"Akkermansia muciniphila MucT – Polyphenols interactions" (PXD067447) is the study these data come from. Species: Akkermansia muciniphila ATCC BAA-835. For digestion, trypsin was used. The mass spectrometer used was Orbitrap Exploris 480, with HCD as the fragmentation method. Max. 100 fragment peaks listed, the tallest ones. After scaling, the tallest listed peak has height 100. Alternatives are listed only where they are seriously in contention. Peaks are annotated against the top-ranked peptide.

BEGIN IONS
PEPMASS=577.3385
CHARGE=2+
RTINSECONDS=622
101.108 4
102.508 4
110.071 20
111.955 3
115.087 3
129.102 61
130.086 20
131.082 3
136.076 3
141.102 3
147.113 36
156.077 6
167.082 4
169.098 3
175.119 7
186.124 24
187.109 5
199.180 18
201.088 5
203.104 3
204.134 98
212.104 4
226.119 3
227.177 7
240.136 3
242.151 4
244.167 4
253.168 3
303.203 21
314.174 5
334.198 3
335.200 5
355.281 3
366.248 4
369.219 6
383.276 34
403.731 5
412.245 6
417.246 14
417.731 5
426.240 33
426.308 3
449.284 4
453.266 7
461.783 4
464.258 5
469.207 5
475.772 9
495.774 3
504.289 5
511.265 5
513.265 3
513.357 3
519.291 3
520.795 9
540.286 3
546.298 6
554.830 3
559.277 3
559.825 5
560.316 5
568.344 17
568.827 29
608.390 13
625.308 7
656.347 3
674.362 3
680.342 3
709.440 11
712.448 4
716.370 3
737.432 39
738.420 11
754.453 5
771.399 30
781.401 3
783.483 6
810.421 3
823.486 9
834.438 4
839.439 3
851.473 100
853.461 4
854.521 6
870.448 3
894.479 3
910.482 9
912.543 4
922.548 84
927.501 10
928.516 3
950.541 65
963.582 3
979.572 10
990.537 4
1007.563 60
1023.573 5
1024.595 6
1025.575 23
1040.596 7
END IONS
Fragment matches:
y1 +K: 147.113
y2 +G: 204.134
y3 +V: 303.203
y4 +N: 417.246
y7 +PQE: 771.399
y8 +R: 927.501
y8(2+): 464.258
y9(2+) +L: 520.795
b2 +IL: 227.177
b3 +R: 383.276
b5 +PQ: 608.390
b6 +E: 737.432
b6(2+): 369.219
b7 +N: 851.473
b7(2+): 426.240
b8 +V: 950.541
b8(2+): 475.772
b9 +G: 1007.563
b9(2+): 504.289
y1-H2O: 129.102
y1-NH3: 130.086
y2-H2O: 186.124
y2-NH3: 187.109
y8-NH3: 910.482
b3-NH3: 366.248
b7-NH3(2+): 417.731
b9-NH3: 990.537
b9-NH3(2+): 495.774
a2: 199.180
a3: 355.281
a6: 709.440
a8: 922.548
a9: 979.572
precursor-NH3(2+): 568.827
internal PQ: 226.119
internal PQEN: 469.207
internal RPQE: 511.265
imm K: 101.108
ID: ILRPQENVGK (prob. 0.99)
Modifications: none | Formula: C50H88N16O15 | Calculated monoisotopic mass: 1152.6615 Da | Protein: DNA primase (dnaG, B2UM01) | Residues: 222-231 | Organism: Akkermansia muciniphila | Neutral mass: 1152.662 Da | Residues whose order the peaks leave open: P4-Q5